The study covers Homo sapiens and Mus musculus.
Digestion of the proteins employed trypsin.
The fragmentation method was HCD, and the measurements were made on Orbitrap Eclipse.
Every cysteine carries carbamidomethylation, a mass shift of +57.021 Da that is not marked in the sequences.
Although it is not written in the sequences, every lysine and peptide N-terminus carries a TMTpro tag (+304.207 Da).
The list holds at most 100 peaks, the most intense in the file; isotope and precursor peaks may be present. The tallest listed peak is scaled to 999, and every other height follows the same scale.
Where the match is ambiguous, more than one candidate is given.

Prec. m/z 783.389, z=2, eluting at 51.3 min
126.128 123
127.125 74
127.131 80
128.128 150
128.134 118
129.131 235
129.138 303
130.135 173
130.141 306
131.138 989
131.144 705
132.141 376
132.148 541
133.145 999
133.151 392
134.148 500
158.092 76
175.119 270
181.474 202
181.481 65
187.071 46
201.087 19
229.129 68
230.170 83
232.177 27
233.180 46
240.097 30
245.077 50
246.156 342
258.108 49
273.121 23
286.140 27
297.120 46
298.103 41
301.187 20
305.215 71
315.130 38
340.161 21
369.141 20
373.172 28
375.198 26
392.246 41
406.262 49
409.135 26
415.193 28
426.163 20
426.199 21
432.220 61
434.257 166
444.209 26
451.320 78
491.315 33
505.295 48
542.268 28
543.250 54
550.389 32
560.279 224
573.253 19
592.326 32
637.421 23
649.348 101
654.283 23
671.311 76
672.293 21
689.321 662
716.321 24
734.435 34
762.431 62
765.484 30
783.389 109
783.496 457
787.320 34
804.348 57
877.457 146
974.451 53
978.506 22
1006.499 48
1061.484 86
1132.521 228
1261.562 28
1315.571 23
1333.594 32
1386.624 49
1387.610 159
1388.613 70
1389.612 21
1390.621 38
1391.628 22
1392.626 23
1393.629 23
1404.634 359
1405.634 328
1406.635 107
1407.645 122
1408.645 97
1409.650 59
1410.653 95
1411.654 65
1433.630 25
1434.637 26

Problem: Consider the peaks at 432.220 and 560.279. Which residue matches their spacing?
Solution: The peaks are 128.059 apart, matching glutamine (Q) with residue mass 128.059.

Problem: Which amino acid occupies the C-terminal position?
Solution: Arginine [R].

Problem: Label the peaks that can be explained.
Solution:
  175.119 y1 +R
  246.156 y2 +A
  375.198 y3 +E
  432.220 y4 +G
  560.279 y5 +Q
  689.321 y6 +E
  804.348 y7 +D
  974.451 y9 +GL
  1061.484 y10 +S
  1132.521 y11 +A
  434.257 b1 +E
  505.295 b2 +A
  592.326 b3 +S
  649.348 b4 +G
  762.431 b5 +L
  877.457 b6 +D
  1006.499 b7 +E
  158.092 y1-NH3
  229.129 y2-NH3
  415.193 y4-NH3
  542.268 y5-H2O
  543.250 y5-NH3
  671.311 y6-H2O
  672.293 y6-NH3
  787.320 y7-NH3
  406.262 a1
  734.435 a5
  978.506 a7
  783.389 precursor++
  187.071 int GE
  201.087 int EA
  240.097 int EQ-H2O
  245.077 int DE
  258.108 int EQ
  286.140 int GLD
  297.120 int EQG-H2O
  315.130 int EQG
  373.172 int SGLD
  305.215 tag ion
  126.128 reporter
  127.125 reporter
  127.131 reporter
  128.128 reporter
  128.134 reporter
  129.131 reporter
  129.138 reporter
  130.135 reporter
  130.141 reporter
  131.138 reporter
  131.144 reporter
  132.141 reporter
  132.148 reporter
  133.145 reporter
  133.151 reporter
  134.148 reporter

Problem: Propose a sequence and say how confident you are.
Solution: EASGLDEQGEAR
Conf.: 0.99

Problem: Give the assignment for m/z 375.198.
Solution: The ion y3 accounts for m/z 375.198: the last 3 residues (EAR), charge 1+.